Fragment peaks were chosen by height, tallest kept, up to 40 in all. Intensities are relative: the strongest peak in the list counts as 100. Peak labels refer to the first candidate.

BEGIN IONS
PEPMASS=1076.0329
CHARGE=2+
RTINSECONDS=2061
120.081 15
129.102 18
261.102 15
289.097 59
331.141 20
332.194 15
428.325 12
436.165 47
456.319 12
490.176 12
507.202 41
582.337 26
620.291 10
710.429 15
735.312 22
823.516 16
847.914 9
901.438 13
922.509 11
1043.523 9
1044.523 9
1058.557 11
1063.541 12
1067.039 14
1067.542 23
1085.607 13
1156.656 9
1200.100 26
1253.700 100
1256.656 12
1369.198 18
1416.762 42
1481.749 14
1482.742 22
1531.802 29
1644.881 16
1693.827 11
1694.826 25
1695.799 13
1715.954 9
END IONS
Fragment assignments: y(3)+ (332.194), y(5)+ (582.337), y(6)+ (710.429), y(7)+ (823.516), y(9)+ (1085.607), y(10)+ (1156.656), y(11)+ (1253.700), y(12)+ (1416.762), y(13)+ (1531.802), y(14)+ (1644.881), b(2)+ (289.097), b(3)+ (436.165), b(4)+ (507.202), b(5)+ (620.291), b(6)+ (735.312), y(1)-H2O+ (129.102), b(4)-NH3+ (490.176), b(15)-H2O++ (901.438), a(2)+ (261.102), precursor-H2O++ (1067.039), imm F (120.081), precursor-H2O++ M+1 (1067.542)
Sequences that fit: {"NC(pam)FALDYPAFDIKHLGQK": "40%"}

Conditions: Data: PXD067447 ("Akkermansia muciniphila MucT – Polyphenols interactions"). The specimen is from Akkermansia muciniphila ATCC BAA-835. Proteolysis: trypsin. Spectra from Orbitrap Exploris 480, fragmentation method HCD.